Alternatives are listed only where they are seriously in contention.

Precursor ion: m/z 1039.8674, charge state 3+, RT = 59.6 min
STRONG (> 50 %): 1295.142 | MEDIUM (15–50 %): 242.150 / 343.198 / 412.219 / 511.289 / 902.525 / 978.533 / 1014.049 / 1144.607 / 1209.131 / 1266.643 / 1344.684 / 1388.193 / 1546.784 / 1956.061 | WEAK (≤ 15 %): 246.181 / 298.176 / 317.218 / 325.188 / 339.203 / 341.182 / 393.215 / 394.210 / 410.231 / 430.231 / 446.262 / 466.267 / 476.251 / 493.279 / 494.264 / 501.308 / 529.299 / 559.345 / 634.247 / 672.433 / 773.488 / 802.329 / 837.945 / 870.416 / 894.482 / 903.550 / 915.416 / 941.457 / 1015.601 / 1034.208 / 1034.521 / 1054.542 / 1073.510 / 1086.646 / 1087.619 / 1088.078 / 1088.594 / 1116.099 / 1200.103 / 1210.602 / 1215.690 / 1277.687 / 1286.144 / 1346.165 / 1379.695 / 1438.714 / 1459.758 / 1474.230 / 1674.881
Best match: GLATSVGDEGGFAPALKSDEEAIETILEAVK, very strong, 99%
Mods: none; Molecular formula: C136H221N33O50; Calculated mass: 3116.5765 Da; Matched intensity: 80%; Cleavages seen: 25 of 30; Neutral mass: 3116.580 Da
What each peak is: 1295.142 = y(25)++; 978.533 = y(18)++; 1344.684 = y(26)++; 1144.607 = y(22)++; 1388.193 = y(27)++; 1546.784 = y(14)+; 1209.131 = y(23)++; 902.525 = y(8)+; 242.150 = b(3)+; 511.289 = b(6)-H2O+; 1266.643 = y(24)++; 1014.049 = y(19)++; 1956.061 = y(18)+; 412.219 = b(5)-H2O+; 343.198 = b(4)+; 1015.601 = y(9)+; 1086.646 = y(10)+; 559.345 = y(5)+; 317.218 = y(3)+; 1438.714 = y(28)++; 1674.881 = y(15)+; 773.488 = y(7)+; 446.262 = y(4)+; 1215.690 = y(11)+; 1116.099 = y(21)++; 529.299 = b(6)+; 837.945 = y(15)++; 1459.758 = y(13)+; 1200.103 = y(23)-H2O++; 1474.230 = y(29)++; 430.231 = b(5)+; 1034.208 = precursor-NH3+++; 894.482 = y(16)++; 1286.144 = y(25)-H2O++; 325.188 = b(4)-H2O+; 246.181 = y(2)+; 1379.695 = y(27)-NH3++; 672.433 = y(6)+; 1073.510 = b(12)-H2O+

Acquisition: The sample was digested using trypsin.